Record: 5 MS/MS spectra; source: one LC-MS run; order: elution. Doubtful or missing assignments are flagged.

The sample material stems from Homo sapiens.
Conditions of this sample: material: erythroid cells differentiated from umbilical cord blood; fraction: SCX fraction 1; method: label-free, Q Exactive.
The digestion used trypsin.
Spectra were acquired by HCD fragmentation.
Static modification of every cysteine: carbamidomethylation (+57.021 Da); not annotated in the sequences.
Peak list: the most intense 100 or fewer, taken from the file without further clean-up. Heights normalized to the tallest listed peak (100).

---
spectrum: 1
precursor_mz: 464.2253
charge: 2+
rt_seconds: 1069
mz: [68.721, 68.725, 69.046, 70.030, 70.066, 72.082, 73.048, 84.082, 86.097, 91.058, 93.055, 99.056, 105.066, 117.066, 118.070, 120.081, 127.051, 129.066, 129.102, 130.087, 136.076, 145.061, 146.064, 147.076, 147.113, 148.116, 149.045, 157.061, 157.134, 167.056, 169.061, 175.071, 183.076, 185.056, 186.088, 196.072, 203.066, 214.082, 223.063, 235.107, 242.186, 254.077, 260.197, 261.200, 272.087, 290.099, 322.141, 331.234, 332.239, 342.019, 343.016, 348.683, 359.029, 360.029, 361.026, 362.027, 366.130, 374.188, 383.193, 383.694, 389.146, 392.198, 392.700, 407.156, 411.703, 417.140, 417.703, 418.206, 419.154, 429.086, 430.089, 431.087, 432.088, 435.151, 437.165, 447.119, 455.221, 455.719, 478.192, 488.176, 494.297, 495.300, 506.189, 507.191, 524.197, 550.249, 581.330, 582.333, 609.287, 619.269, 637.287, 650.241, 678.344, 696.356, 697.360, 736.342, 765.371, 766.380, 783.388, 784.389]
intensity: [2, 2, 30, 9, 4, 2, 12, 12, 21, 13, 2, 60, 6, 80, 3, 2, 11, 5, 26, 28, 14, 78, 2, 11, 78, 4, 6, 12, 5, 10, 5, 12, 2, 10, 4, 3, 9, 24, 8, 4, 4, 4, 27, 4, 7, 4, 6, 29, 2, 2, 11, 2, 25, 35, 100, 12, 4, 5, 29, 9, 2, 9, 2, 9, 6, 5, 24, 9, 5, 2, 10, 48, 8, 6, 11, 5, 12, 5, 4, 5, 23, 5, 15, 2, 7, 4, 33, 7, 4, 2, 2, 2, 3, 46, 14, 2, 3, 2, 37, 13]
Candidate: GSSN(deam)SYAIK
Reliability: 0.99
Explained intensity: 58%
Species: Homo sapiens
Order not shown by the fragments: G1-S2
Peak identities:
ion	m/z
Imm-K-NH3	84.082
Imm-L/I	86.097
a2	117.066
a2 isotope	118.070
b2-H2O	127.051
y1-H2O	129.102
y1-NH3	130.087
Imm-Y	136.076
b2	145.061
b2 isotope	146.064
int(SS-CO)	147.076
y1	147.113
y1 isotope	148.116
int(SS-H2O)	157.061
int(SS)	175.071
int(SN(deam)-H2O)	185.056
int(SN(deam))	203.066
b3-H2O	214.082
int(YA)	235.107
y2-H2O	242.186
y2	260.197
y2 isotope	261.200
int(SSN(deam)-H2O)	272.087
int(SSN(deam))	290.099
int(SYA)	322.141
y3	331.234
y3 isotope	332.239
y6 2+	348.683
int(N(deam)SY)	366.130
y7-H2O 2+	383.193
y7-H2O 2+ isotope	383.694
y7 2+	392.198
y7 2+ isotope	392.700
int(N(deam)SYA)	437.165
prec-H2O 2+	455.221
prec-H2O 2+ isotope	455.719
y4	494.297
y4 isotope	495.300
y5	581.330
y5 isotope	582.333
b7-H2O	650.241
y6-H2O	678.344
y6	696.356
y6 isotope	697.360
y7-H2O	765.371
y7-H2O isotope	766.380
y7	783.388
y7 isotope	784.389

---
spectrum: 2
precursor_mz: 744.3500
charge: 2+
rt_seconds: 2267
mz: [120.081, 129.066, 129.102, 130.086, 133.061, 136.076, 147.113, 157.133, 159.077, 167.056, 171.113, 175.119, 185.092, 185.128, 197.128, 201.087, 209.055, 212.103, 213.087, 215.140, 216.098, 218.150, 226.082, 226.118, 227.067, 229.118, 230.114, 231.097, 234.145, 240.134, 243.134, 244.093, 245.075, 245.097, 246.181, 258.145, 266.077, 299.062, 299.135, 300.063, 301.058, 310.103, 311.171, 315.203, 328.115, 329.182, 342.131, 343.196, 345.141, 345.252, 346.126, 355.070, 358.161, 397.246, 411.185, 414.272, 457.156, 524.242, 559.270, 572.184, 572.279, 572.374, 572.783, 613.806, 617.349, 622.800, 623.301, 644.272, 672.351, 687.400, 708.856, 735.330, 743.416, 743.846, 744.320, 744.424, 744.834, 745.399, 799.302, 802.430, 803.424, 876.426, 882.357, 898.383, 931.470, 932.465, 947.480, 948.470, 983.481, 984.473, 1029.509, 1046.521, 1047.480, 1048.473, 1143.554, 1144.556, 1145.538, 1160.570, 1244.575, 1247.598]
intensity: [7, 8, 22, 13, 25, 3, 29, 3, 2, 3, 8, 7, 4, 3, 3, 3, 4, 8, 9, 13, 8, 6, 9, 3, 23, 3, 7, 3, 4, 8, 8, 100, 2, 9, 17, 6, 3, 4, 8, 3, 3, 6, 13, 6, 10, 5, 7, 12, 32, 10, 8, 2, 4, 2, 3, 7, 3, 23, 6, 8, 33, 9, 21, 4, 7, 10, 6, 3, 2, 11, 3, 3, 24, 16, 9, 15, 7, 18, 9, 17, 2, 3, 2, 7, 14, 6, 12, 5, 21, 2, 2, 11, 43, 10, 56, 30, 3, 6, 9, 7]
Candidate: DQTPDEN(deam)DQVVVK
Reliability: 0.99
Explained intensity: 51%
Species: Homo sapiens
Order not shown by the fragments: D1-Q2, P4-D5, Q9-V10
Peak identities:
ion	m/z
y1-H2O	129.102
y1-NH3	130.086
y1	147.113
int(PD-CO)	185.092
int(QT-H2O)	212.103
int(PD)	213.087
a2	216.098
b2-H2O	226.082
b2-NH3	227.067
int(QT)	230.114
b2	244.093
int(DE)	245.075
b2 isotope	245.097
y2	246.181
b3-NH3	328.115
int(PDE)	342.131
b3	345.141
y3	345.252
int(PDEN(deam))	457.156
int(PDEN(deam)D)	572.184
y10 2+	572.279
y5	572.374
y10 2+ isotope	572.783
y11-H2O 2+	613.806
y11 2+	622.800
y11 2+ isotope	623.301
y6	687.400
y7	802.430
y8	931.470
y10	1143.554
y10 isotope	1144.556

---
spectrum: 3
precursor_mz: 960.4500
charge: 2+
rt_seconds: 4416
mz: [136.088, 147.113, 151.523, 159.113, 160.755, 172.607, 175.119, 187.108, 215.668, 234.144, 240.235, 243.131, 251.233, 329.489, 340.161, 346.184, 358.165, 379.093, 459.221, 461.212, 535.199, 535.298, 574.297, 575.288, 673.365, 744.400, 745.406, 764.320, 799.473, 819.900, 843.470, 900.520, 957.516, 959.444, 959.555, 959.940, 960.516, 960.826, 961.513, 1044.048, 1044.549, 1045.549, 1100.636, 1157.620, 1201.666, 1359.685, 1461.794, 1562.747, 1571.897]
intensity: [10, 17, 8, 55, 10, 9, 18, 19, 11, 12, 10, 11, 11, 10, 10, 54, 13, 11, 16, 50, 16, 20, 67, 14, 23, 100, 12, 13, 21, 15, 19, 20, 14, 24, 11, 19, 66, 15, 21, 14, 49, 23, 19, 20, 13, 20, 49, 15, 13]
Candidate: SVGDN(deam)SSDLSNVAVIDGNR
Reliability: 0.95
Explained intensity: 49%
Species: Homo sapiens
Order not shown by the fragments: S1-V2, G3-S6, S7-D8, G17-N18
Peak identities:
ion	m/z
a2	159.113
y1	175.119
b2	187.108
y3	346.184
y4	461.212
y5	574.297
y6	673.365
y7	744.400
y7 isotope	745.406
y8	843.470
y9	957.516
y10	1044.549
y10 isotope	1045.549
y11	1157.620
y13	1359.685

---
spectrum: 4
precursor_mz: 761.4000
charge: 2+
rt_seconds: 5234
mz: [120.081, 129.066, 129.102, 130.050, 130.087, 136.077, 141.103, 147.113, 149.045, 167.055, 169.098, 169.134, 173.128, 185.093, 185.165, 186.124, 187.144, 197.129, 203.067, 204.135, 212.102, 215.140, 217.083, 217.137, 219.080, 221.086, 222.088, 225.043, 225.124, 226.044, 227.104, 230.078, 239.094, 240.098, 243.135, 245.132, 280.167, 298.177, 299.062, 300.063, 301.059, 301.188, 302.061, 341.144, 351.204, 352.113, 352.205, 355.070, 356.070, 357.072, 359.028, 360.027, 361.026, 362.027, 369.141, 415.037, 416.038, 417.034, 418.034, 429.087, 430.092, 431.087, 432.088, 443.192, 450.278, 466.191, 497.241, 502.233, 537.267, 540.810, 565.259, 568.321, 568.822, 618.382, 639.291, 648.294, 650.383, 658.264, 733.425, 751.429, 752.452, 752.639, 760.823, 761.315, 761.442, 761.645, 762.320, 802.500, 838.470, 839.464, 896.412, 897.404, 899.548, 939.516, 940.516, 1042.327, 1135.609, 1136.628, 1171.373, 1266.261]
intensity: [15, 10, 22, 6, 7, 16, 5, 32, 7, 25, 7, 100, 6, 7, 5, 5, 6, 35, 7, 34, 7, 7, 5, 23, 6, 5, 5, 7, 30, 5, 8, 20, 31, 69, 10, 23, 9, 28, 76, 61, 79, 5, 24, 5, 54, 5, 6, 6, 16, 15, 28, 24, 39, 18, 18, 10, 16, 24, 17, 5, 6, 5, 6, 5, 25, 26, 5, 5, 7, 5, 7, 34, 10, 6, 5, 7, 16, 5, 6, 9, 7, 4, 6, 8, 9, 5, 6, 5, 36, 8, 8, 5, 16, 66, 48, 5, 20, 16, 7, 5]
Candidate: QQEPVTSTSLVFGK via the M+1 peak
Reliability: 0.65
Also possible: Q(deam)QEPVTSTSLVFGK 0.25
Species: Homo sapiens
Peak identities for the leading candidate:
ion	m/z
Imm-F	120.081
y1-H2O	129.102
y1-NH3	130.087
y1	147.113
y2-H2O	186.124
y2	204.135
b2-NH3	240.098
int(PVT-H2O)	280.167
int(PVT)	298.177
y3	351.204
y3 isotope	352.205
b3-NH3	369.141
b4-NH3	466.191
b5-NH3	565.259
y11 2+	568.321
y11 2+ isotope	568.822
y6	650.383
y7-H2O	733.425
y7	751.429
y8	838.470
y9	939.516
y9 isotope	940.516

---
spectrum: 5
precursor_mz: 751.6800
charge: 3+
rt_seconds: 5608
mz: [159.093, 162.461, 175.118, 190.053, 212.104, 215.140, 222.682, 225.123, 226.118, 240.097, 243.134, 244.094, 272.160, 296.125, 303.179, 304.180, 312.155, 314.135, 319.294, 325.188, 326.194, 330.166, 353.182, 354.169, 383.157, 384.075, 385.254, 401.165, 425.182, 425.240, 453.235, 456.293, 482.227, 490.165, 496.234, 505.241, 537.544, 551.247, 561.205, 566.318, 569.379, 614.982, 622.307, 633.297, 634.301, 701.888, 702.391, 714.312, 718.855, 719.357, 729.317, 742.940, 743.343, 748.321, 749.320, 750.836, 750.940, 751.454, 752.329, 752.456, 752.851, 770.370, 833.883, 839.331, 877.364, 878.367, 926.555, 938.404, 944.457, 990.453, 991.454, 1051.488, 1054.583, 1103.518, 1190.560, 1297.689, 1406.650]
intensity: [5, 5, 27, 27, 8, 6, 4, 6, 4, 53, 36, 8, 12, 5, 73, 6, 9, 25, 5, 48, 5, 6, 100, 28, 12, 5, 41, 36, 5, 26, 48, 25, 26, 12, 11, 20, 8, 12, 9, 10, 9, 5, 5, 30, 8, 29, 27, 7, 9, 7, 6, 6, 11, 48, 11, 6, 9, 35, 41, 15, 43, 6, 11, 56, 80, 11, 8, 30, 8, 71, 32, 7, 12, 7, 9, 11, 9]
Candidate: Q(deam)QIESYPTDSILEDQSDQR
Reliability: 0.55
Also possible: QQIESYPTDSILEDQSDQR via the M+1 peak 0.30; QQ(deam)IESYPTDSILEDQSDQR 0.15
Species: Homo sapiens
Peak identities for the leading candidate:
ion	m/z
y1	175.118
int(IE-CO)	215.140
int(IE-H2O)	225.123
b2-H2O	240.097
int(IE)	243.134
int(DQ)	244.094
int(PTD-H2O)	296.125
y2	303.179
y2 isotope	304.180
int(IES-H2O)	312.155
int(PTD)	314.135
int(IES)	330.166
b3-H2O	353.182
b3-NH3	354.169
int(PTDS)	401.165
b4-H2O	482.227
y4	505.241
y5	633.297
y5 isotope	634.301
y13-H2O 2+	743.343
y6	748.321
y6 isotope	749.320
y14 2+	833.883
y7	877.364
y7 isotope	878.367
y8	990.453
y8 isotope	991.454
y9	1103.518
y10	1190.560
y12	1406.650